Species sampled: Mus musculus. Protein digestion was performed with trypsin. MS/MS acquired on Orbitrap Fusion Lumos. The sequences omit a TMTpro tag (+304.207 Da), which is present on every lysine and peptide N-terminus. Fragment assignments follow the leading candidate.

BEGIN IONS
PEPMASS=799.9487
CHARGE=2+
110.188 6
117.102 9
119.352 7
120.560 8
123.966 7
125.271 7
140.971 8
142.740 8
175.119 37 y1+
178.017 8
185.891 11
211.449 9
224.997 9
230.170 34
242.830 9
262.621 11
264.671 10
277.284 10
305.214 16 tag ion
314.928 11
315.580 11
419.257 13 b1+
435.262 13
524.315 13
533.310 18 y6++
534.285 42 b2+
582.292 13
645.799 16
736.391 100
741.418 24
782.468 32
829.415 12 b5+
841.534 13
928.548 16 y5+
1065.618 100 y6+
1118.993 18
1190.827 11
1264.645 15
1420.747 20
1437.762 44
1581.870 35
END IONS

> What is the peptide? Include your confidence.
1. NDHSAYKR: high